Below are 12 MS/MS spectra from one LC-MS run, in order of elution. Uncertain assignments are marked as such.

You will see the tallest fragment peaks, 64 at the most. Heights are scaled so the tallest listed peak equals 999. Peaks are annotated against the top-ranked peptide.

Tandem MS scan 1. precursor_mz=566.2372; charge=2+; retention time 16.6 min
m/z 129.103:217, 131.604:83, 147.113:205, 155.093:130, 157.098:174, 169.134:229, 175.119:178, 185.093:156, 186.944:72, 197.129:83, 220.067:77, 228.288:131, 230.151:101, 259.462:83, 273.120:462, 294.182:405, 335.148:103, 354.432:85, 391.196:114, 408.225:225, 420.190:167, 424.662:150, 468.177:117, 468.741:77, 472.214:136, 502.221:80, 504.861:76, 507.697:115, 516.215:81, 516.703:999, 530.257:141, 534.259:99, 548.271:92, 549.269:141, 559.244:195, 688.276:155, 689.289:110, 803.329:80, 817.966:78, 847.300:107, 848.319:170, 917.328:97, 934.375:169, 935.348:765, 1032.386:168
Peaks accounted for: 175.12 y1, 335.15 y2, 472.21 y3, 559.24 y4, 688.28 y5, 848.32 y6, 424.66 y6++, 935.35 y7, 468.18 y7++, 1032.39 y8, 516.70 y8++, 197.13 b2, 917.33 y7-H2O, 507.70 y8-H2O++, 169.13 a2, 157.10 internal-PS-CO, 185.09 internal-PS
Suggested sequence: VPSC[+57.0215]Q[+0.9840]SHC[+57.0215]R, very strong
Mods: carbamidomethylation on C4, deamidation on Q5 and carbamidomethylation on C8
Chemical formula: C43H70N16O16S2
Calculated monoisotopic mass: 1130.4597 Da
Bond coverage: 8 of 8
Neutral mass: 1130.460 Da

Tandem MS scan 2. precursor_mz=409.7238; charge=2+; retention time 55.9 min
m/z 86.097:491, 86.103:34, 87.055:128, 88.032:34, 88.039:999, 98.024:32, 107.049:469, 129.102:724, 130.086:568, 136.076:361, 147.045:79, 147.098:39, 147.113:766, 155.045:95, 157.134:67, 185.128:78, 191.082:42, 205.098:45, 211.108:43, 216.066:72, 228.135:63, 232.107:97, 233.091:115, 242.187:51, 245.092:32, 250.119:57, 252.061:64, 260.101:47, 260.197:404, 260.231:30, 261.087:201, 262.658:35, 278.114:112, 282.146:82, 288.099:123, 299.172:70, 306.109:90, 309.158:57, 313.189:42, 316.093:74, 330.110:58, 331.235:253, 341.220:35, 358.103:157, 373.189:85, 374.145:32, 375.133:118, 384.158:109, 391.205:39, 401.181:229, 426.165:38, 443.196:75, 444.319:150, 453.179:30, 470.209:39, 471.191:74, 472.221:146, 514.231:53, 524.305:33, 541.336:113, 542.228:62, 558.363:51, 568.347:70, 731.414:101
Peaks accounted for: 147.11 y1, 260.20 y2, 331.24 y3, 444.32 y4, 541.34 y5, 278.11 b2, 375.13 b3, 129.10 y1-H2O, 130.09 y1-NH3, 242.19 y2-H2O, 524.31 y5-NH3, 262.66 y5-NH3++, 260.10 b2-H2O, 261.09 b2-NH3, 358.10 b3-NH3, 470.21 b4-H2O, 471.19 b4-NH3, 542.23 b5-NH3, 87.06 a1, 250.12 a2, 157.13 internal-LA-CO, 185.13 internal-LA, 211.11 internal-N[-17.0265]L, 282.15 internal-N[-17.0265]LA, 86.10 imm. L/I, 136.08 imm. Y
Suggested sequence: NYN[-17.0265]LALK, weak; else N[-17.0265]YNLALK, very weak
Same sequence; the site is what is uncertain.
Neutral mass: 817.433 Da

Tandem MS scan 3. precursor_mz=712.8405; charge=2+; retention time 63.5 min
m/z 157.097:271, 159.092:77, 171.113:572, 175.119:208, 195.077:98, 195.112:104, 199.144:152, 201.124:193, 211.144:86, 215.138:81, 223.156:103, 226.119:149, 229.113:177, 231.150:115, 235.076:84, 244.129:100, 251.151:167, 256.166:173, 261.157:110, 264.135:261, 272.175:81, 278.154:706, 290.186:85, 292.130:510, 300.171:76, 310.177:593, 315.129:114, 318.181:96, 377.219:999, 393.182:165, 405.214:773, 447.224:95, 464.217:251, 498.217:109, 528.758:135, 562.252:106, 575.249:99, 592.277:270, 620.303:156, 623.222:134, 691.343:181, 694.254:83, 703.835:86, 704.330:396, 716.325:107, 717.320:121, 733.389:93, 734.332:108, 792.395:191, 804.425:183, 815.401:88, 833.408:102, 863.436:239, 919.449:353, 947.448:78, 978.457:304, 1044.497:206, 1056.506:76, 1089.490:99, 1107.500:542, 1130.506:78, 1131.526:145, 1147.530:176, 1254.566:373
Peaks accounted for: 278.15 y2, 393.18 y3, 464.22 y4, 592.28 y5, 691.34 y6, 792.40 y7, 863.44 y8, 978.46 y9, 1107.50 y10, 1254.57 y11, 171.11 b1, 318.18 b2, 447.22 b3, 562.25 b4, 734.33 b6, 833.41 b7, 1147.53 b10, 575.25 y5-NH3, 1089.49 y10-H2O, 300.17 b2-H2O, 716.33 b6-H2O, 815.40 b7-H2O, 1130.51 b10-NH3, 290.19 a2, 703.84 precursor-H2O++, 704.33 precursor-NH3++, 201.12 internal-TV, 315.13 internal-QAD
Suggested sequence: [+42.0106]-KFEDATVQADMK, strong
Mods: acetylation on the N-terminus
Chemical formula: C61H97N15O22S
Calculated monoisotopic mass: 1423.6653 Da
Bond coverage: 10 of 11
Taxon: Bombyx mori
Neutral mass: 1423.666 Da

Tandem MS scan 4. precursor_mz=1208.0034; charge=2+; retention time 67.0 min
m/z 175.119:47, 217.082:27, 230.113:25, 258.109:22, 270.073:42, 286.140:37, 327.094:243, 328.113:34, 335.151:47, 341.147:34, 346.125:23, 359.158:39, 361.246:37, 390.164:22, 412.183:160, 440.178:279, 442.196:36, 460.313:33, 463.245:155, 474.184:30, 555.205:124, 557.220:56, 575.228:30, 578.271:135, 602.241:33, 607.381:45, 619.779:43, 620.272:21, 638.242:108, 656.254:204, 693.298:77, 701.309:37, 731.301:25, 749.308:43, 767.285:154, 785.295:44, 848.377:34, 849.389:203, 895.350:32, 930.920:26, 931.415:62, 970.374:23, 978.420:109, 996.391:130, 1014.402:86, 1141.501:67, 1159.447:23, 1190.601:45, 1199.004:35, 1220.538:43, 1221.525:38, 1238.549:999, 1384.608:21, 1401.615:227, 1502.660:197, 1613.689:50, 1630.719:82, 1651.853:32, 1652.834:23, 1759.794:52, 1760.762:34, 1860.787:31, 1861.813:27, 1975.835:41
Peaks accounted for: 175.12 y1, 335.15 y2, 463.25 y3, 578.27 y4, 693.30 y5, 849.39 y7, 1141.50 y9, 1238.55 y10, 619.78 y10++, 1401.62 y11, 701.31 y11++, 1502.66 y12, 1630.72 y13, 1975.84 y16, 270.07 b3, 327.09 b4, 440.18 b5, 555.21 b6, 656.25 b7, 785.30 b8, 1014.40 b10, 1220.54 y10-H2O, 1221.53 y10-NH3, 1613.69 y13-NH3, 638.24 b7-H2O, 767.29 b8-H2O, 895.35 b9-H2O, 996.39 b10-H2O, 1159.45 b11-H2O, 412.18 a5, 1199.00 precursor-H2O++, 217.08 internal-DT, 230.11 internal-QT, 258.11 internal-EQ, 286.14 internal-GID, 328.11 internal-DTE-H2O, 341.15 internal-TEQ-H2O, 346.13 internal-DTE, 359.16 internal-TEQ, 390.16 internal-PYE, 474.18 internal-DTEQ
Suggested sequence: DN[-17.0265]GGIDTEQTYPYEGVDDKC[+57.0215]R, moderate
Neutral mass: 2413.992 Da

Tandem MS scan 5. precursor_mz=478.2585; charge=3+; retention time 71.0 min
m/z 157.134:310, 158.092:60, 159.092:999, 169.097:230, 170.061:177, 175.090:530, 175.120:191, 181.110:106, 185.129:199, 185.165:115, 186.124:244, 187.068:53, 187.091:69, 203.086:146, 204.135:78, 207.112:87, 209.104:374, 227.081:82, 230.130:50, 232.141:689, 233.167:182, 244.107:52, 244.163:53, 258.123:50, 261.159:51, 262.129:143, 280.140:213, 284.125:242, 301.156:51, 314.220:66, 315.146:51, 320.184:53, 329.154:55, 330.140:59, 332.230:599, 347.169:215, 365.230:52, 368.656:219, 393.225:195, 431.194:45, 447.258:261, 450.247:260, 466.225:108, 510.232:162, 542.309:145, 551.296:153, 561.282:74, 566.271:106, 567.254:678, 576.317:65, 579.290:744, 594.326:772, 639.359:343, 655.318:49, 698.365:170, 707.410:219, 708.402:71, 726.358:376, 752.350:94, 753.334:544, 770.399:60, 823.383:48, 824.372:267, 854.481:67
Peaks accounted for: 204.14 y1, 332.23 y2, 447.26 y3, 594.33 y4, 707.41 y5, 854.48 y6, 209.10 b2, 280.14 b3, 393.23 b4, 450.25 b5, 579.29 b6, 726.36 b7, 186.12 y1-H2O, 314.22 y2-H2O, 576.32 y4-H2O, 262.13 b3-H2O, 561.28 b6-H2O, 181.11 a2, 365.23 a4, 551.30 a6, 698.37 a7
Suggested sequence: HAALGEFIFDKK[+57.0215], weak; else HAALGEFIFDK[+57.0215]K, very weak
Same sequence; the site is what is uncertain.
Neutral mass: 1431.754 Da

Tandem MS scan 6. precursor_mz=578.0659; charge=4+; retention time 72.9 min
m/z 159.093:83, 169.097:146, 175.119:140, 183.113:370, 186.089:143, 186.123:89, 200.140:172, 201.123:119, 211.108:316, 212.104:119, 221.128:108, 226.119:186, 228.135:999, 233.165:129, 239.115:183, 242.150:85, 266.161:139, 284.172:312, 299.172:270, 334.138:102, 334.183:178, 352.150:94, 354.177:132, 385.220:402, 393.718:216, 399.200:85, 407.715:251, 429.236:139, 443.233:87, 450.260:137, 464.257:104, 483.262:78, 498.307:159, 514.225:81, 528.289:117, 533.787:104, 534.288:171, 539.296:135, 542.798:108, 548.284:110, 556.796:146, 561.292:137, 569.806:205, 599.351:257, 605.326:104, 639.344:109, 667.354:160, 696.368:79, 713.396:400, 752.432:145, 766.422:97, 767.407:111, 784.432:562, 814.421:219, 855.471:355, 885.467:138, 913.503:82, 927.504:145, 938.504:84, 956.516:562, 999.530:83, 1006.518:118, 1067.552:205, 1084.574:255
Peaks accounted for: 284.17 y2, 385.22 y3, 498.31 y4, 599.35 y5, 713.40 y6, 784.43 y7, 855.47 y8, 956.52 y9, 1084.57 y10, 542.80 y10++, 228.14 b2, 299.17 b3, 483.26 b8++, 556.80 b9++, 266.16 y2-H2O, 696.37 y6-NH3, 766.42 y7-H2O, 767.41 y7-NH3, 938.50 y9-H2O, 1067.55 y10-NH3, 533.79 y10-H2O++, 211.11 b2-NH3, 548.28 b9-NH3++, 200.14 a2, 169.10 internal-AP, 186.09 internal-NA, 226.12 internal-PQ, 239.12 internal-TH, 242.15 internal-IQ, 354.18 internal-PQQ, 539.30 internal-PQQK[+57.0215], 667.35 internal-PQQK[+57.0215]Q, 814.42 internal-PQQK[+57.0215]QF
Suggested sequence: LNAPQQK[+57.0215]QFIQTAANTITHK, moderate
Neutral mass: 2308.234 Da

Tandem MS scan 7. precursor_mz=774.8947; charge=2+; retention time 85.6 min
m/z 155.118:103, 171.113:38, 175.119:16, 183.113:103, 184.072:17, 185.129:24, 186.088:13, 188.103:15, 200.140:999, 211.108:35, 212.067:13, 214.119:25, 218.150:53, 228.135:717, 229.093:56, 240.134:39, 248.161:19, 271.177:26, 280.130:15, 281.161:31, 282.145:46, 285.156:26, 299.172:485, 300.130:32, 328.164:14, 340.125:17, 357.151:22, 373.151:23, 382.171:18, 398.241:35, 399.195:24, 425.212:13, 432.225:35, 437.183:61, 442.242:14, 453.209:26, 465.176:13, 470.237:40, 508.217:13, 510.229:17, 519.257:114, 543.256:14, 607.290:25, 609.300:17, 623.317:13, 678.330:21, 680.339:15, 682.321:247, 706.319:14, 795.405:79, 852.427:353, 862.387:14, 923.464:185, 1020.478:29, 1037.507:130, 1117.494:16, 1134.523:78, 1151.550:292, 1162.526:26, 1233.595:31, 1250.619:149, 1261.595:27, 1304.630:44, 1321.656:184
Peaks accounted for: 218.15 y2, 519.26 y5, 682.32 y6, 795.41 y7, 852.43 y8, 923.46 y9, 1037.51 y10, 1151.55 y11, 1250.62 y12, 1321.66 y13, 228.14 b2, 299.17 b3, 398.24 b4, 1020.48 y10-NH3, 1134.52 y11-NH3, 1233.60 y12-NH3, 1304.63 y13-NH3, 211.11 b2-NH3, 281.16 b3-H2O, 282.15 b3-NH3, 609.30 b6-NH3, 680.34 b7-NH3, 200.14 a2, 271.18 a3, 171.11 internal-AV, 185.13 internal-IA, 186.09 internal-NA, 214.12 internal-VN, 229.09 internal-NN, 285.16 internal-AVN, 300.13 internal-NNA, 328.16 internal-VNN, 357.15 internal-NNAG, 373.15 internal-N[-17.0265]GFA, 465.18 internal-YN[-17.0265]GF
Suggested sequence: NIAVNNAGLYN[-17.0265]GFAK, moderate
Neutral mass: 1547.775 Da

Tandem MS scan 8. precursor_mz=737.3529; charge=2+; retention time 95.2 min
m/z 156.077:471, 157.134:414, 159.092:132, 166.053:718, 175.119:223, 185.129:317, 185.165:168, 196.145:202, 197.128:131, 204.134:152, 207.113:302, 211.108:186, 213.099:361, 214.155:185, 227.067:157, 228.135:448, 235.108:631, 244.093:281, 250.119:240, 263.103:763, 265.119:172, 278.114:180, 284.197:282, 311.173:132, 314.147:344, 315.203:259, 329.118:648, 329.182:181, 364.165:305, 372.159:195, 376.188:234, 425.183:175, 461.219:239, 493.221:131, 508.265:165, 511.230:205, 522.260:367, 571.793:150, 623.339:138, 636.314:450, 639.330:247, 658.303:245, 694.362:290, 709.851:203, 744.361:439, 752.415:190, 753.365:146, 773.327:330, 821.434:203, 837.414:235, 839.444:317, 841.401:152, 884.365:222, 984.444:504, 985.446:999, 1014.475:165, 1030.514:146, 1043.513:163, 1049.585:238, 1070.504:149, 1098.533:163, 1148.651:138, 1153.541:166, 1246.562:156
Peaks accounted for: 204.13 y2, 364.17 y3, 511.23 y4, 658.30 y5, 773.33 y6, 1014.48 y8, 1246.56 y10, 228.14 b2, 329.18 b3, 493.22 y4-H2O, 884.37 y7-NH3, 211.11 b2-NH3, 311.17 b3-H2O
Suggested sequence: VQTMLQN[+0.9840]FFC[+57.0215]GK, strong
Mods: deamidation on N7 and carbamidomethylation on C10
Chemical formula: C65H100N16O19S2
Calculated monoisotopic mass: 1472.6792 Da
Bond coverage: 8 of 11
Neutral mass: 1472.691 Da

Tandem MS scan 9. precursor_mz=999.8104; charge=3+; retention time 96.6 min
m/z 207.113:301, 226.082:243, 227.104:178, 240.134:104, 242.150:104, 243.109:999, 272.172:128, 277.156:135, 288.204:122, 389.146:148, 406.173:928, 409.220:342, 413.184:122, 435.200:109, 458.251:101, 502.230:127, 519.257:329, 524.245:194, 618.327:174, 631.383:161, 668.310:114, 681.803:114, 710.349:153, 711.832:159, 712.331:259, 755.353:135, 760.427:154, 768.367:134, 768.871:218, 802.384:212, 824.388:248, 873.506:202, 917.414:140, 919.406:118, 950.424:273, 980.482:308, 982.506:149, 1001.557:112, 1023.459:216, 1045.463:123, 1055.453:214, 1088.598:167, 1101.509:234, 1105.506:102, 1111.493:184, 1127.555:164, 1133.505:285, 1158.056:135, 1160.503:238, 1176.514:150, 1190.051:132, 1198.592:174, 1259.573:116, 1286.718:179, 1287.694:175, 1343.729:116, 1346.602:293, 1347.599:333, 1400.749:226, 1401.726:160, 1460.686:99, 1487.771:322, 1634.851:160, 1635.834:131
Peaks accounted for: 288.20 y2, 631.38 y5, 760.43 y6, 873.51 y7, 1001.56 y8, 1088.60 y9, 1286.72 y11, 1343.73 y12, 1400.75 y13, 1487.77 y14, 1634.85 y15, 435.20 b3, 950.42 b7, 524.25 b8++, 1176.51 b9, 681.80 b10++, 1346.60 b23-NH3++, 413.18 internal-PEW
Suggested sequence: RYDKEEEPEWFSGGPTSQLETIELR at M+1, very strong
Mods: none
Chemical formula: C132H198N34O46
Calculated monoisotopic mass: 2995.4199 Da
Bond coverage: 15 of 24
Taxon: Bombyx mori
Neutral mass: 2996.409 Da (M+1 peak)

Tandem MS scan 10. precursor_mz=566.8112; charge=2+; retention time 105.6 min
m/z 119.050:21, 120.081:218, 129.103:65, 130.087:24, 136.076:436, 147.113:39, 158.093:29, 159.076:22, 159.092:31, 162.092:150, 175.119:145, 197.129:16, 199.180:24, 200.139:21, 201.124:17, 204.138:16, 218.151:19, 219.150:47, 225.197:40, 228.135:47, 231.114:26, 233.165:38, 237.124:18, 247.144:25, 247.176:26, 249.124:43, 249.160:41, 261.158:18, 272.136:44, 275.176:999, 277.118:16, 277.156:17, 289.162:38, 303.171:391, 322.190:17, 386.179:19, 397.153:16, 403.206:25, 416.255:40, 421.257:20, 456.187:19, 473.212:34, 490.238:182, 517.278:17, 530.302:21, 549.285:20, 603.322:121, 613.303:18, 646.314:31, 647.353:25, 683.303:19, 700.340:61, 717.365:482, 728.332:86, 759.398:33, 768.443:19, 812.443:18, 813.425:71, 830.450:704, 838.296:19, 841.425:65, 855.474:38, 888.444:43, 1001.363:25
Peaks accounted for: 175.12 y1, 289.16 y2, 403.21 y3, 490.24 y4, 603.32 y5, 717.37 y6, 830.45 y7, 303.17 b2, 416.26 b3, 530.30 b4, 158.09 y1-NH3, 272.14 y2-NH3, 386.18 y3-NH3, 473.21 y4-NH3, 700.34 y6-NH3, 812.44 y7-H2O, 813.43 y7-NH3, 162.09 a1, 275.18 a2, 200.14 internal-IN-CO, 201.12 internal-IS, 228.14 internal-IN, 136.08 imm. Y
Suggested sequence: [+26.0157]-YLINISNNR, strong
Mods: an acetaldehyde adduct on the N-terminus
Calculated monoisotopic mass: 1131.6037 Da
Bond coverage: 7 of 8
Neutral mass: 1131.608 Da

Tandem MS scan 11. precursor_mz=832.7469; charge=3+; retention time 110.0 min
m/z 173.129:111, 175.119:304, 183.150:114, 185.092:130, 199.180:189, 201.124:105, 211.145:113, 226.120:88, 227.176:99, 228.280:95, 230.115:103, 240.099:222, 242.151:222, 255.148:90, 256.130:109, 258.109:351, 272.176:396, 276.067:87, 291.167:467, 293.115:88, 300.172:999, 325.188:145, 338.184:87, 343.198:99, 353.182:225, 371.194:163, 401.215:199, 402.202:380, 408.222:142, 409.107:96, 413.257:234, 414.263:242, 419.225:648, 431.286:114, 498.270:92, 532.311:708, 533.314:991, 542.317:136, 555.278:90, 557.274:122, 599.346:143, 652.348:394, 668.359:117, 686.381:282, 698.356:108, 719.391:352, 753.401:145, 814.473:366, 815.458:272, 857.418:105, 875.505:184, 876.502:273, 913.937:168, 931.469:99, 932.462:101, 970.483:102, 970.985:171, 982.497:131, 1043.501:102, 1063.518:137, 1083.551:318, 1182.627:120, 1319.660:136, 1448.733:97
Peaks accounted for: 408.22 y4, 652.35 y6, 753.40 y7, 982.50 y9, 1083.55 y10, 1182.63 y11, 1319.66 y12, 1448.73 y13, 913.94 y16++, 970.48 y17++, 1063.52 y18++, 258.11 b3, 371.19 b4, 557.27 b5, 240.10 b3-H2O, 353.18 b4-H2O, 230.12 a3, 343.20 a4, 338.18 internal-HVT, 413.26 internal-IWI, 970.99 y17++ isotope
Suggested sequence: [+42.0106]-AGSIWINTYEHVTTQTPFGGFK, strong
Mods: acetylation on the N-terminus
Chemical formula: C116H166N28O34
Calculated monoisotopic mass: 2495.2121 Da
Bond coverage: 12 of 21
Taxon: Bombyx mori
Neutral mass: 2495.219 Da

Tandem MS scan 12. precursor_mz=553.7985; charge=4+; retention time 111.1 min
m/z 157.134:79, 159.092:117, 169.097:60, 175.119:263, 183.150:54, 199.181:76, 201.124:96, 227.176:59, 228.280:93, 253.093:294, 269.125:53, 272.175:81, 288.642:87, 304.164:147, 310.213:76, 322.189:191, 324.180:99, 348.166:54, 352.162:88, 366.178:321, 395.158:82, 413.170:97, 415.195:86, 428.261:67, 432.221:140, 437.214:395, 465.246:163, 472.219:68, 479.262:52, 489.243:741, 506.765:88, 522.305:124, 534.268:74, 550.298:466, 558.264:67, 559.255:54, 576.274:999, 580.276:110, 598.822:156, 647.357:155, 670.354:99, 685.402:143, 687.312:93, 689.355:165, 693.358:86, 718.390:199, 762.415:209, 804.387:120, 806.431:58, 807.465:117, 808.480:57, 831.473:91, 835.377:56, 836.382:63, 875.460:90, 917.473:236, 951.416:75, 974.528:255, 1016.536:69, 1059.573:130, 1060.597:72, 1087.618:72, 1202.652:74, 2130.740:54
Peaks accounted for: 175.12 y1, 304.16 y2, 432.22 y3, 489.24 y4, 576.27 y5, 288.64 y5++, 689.36 y6, 804.39 y7, 917.47 y8, 1016.54 y9, 322.19 b3, 437.21 b4, 550.30 b5, 647.36 b6, 324.18 b6++, 718.39 b7, 831.47 b8, 1059.57 b10, 598.82 b11++, 762.42 b14++, 415.20 y3-NH3, 472.22 y4-NH3, 558.26 y5-H2O, 559.26 y5-NH3, 157.13 a2, 522.31 a5, 169.10 internal-PA, 199.18 internal-II-CO, 201.12 internal-IS, 227.18 internal-II, 253.09 internal-HD, 352.16 internal-DHV, 366.18 internal-LHD, 465.25 internal-IDHV, 479.26 internal-LHDL
Suggested sequence: ALHDLPAIIDHVLDISGQER, very strong
Mods: none
Chemical formula: C97H158N28O31
Calculated monoisotopic mass: 2211.1648 Da
Bond coverage: 16 of 19
Taxon: Bombyx mori
Neutral mass: 2211.165 Da

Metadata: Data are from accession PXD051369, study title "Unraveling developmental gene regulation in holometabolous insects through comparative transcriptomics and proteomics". The sample comes from Bombyx mori. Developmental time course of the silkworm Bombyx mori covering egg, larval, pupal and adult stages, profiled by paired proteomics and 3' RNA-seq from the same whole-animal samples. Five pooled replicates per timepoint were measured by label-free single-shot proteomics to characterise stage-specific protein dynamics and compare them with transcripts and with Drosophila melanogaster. Experimental condition: material: whole animal; time: egg, freshly laid (white); stage: egg. Peptides were produced with trypsin as the protease. Spectra from Orbitrap Exploris 480, fragmentation method HCD.